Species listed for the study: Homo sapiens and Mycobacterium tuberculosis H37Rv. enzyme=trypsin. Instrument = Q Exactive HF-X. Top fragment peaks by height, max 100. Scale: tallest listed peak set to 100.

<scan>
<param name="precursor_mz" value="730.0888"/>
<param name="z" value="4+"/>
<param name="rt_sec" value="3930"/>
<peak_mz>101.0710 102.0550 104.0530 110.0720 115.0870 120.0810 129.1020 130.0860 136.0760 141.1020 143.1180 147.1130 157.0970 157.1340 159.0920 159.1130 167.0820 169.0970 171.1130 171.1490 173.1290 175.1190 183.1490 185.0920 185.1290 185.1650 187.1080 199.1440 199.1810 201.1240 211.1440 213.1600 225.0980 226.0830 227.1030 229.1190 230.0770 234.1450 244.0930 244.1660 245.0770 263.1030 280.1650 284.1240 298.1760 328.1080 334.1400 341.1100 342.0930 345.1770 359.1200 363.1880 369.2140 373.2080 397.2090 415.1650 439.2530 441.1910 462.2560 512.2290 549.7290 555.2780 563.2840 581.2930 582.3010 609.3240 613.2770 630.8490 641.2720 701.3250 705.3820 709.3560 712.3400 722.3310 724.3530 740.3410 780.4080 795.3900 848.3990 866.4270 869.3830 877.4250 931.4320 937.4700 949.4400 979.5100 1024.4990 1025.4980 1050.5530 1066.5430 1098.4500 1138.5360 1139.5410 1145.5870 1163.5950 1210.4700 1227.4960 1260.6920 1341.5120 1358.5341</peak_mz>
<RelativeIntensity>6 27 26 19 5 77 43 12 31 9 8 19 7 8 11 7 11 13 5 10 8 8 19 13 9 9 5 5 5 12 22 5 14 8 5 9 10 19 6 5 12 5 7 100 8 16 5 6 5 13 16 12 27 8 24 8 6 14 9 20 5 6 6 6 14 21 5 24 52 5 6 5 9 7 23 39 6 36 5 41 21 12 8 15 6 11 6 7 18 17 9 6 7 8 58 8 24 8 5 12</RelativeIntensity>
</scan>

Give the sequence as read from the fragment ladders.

Converting the precursor at m/z 730.0888 (4+) to neutral mass gives 2916.326 Da.

The y ladder begins at 19.018 (water plus a proton) and is read from the C-terminus:
y1 147.1130: +128.0952 = K
y2 234.1450: +87.0320 = S
y3 363.1880: +129.0430 = E
y4 462.2560: +99.0680 = V
y5 609.3240: +147.0680 = F
y6 724.3530: +115.0290 = D
y7 795.3900: +71.0370 = A
y8 866.4270: +71.0370 = A
y9 979.5100: +113.0830 = L/I
y10 1066.5430: +87.0330 = S
y11 1163.5950: +97.0520 = P
Remaining mass between the last y ion and MH+: 1753.74 = a gap, not read here

Here is the b series, read from the N-terminus and starting from a proton (1.007):
b2 225.0980: +224.0907 = a mass that would fit H + S
b3 328.1080: +103.0100 = C
b4 441.1910: +113.0830 = L/I
b5 512.2290: +71.0380 = A
b6 641.2720: +129.0430 = E
b7 740.3410: +99.0690 = V
b8 869.3830: +129.0420 = E
b10 1098.4500: +229.0670 = a mass that would fit D + N
b11 1227.4960: +129.0460 = E
b12 1358.5341: +131.0381 = M

Across the two ladders, b 1358.5341 to the complement of y 1163.5950: 396.21 = a gap, not read here

Reading, N- to C-terminus: (224.0907 Da)CLAEVE(229.0670 Da)EM(396.21 Da)PSLAADFVESK (unresolved stretches are given as masses). L is written for L/I.

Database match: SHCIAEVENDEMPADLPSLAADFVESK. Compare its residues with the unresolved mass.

The gap of 224.0907 is SH, calculated 224.091.
The gap of 229.0670 is ND, calculated 229.070.
The gap of 396.21 is PADL, calculated 396.201.
Total: 2916.316 Da calculated, 2916.326 Da from the precursor.

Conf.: 0.99
Identified fragments: 102.0550 (Imm-E); 104.0530 (Imm-M); 110.0720 (Imm-H); 120.0810 (Imm-F); 129.1020 (y1-H2O); 130.0860 (y1-NH3); 141.1020 (internal PA-CO); 147.1130 (y1); 157.0970 (internal PS-CO); 157.1340 (internal IA-CO); 167.0820 (internal PS-H2O); 169.0970 (internal PA); 173.1290 (internal SL-CO); 183.1490 (internal LP-CO); 185.0920 (internal PS); 185.1290 (internal IA); 201.1240 (internal SL); 211.1440 (internal LP); 225.0980 (b2); 226.0830 (internal EN-H2O); 229.1190 (internal EV); 230.0770 (internal ND); 234.1450 (y2); 244.0930 (internal EN); 245.0770 (internal DE); 263.1030 (internal DF); 280.1650 (internal LPS-H2O); 284.1240 (internal PAD); 298.1760 (internal LPS); 328.1080 (b3); 334.1400 (internal ADF); 341.1100 (internal END-H2O); 345.1770 (y3-H2O); 359.1200 (internal END); 363.1880 (y3); 369.2140 (internal PSLA); 397.2090 (internal PADL); 415.1650 (internal MPAD); 441.1910 (b4); 462.2560 (y4); 512.2290 (b5); 549.7290 (b10^2); 555.2780 (internal PSLAAD); 581.2930 (internal PADLPS); 582.3010 (y11^2); 609.3240 (y5); 613.2770 (a6); 641.2720 (b6); 722.3310 (b7-H2O); 724.3530 (y6); 740.3410 (b7); 780.4080 (y15^2); 795.3900 (y7); 866.4270 (y8); 869.3830 (b8); 979.5100 (y9); 1066.5430 (y10); 1098.4500 (b10); 1145.5870 (y11-H2O); 1163.5950 (y11); 1210.4700 (b11-NH3); 1227.4960 (b11); 1341.5120 (b12-NH3); 1358.5341 (b12)